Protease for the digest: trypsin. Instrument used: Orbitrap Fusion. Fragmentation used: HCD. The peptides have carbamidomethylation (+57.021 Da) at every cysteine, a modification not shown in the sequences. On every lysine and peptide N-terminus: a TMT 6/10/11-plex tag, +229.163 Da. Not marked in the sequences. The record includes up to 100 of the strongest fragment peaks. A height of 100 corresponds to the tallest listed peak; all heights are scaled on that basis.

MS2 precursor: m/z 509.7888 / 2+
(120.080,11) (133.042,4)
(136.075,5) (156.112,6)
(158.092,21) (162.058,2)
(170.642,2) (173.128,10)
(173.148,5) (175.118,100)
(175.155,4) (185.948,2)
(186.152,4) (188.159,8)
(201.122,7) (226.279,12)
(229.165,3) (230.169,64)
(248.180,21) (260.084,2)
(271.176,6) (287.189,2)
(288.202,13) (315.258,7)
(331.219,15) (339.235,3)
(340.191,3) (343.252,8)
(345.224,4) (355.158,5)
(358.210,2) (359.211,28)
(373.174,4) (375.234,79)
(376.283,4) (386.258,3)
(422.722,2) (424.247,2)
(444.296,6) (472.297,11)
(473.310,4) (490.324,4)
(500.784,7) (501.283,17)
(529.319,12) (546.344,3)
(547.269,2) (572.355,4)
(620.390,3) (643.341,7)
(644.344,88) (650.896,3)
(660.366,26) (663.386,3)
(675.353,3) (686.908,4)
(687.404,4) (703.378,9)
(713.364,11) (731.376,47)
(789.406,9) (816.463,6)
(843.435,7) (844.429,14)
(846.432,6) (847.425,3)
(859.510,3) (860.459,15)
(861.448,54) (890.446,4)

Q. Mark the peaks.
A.
  175.118 y1
  644.344 b4
  375.234 y3
  230.169 whole tag
  731.376 b5
  359.211 b1
  660.366 y6
  158.092 y1-17
  331.219 a1
  288.202 y2
  529.319 b3
  713.364 b5-18
  472.297 b2
  173.128 int. SL-28
  703.378 a5
  643.341 y6-17
  201.122 int. SL
  500.784 p-18^2
  271.176 y2-17
  444.296 a2
  373.174 int. LGDS
  358.210 y3-17

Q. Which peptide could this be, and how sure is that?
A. ELGDSLR [probable, 95%]

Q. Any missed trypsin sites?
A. No missed sites.

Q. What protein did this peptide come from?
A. Reduced folate transporter (SLC19A1, P41440), residues 257 to 263.

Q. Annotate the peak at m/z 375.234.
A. The peak at m/z 375.234 is assigned to y3, which represents the last 3 residues (SLR), charge 1+.

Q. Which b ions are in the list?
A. b1, b2, b3, b4 and b5.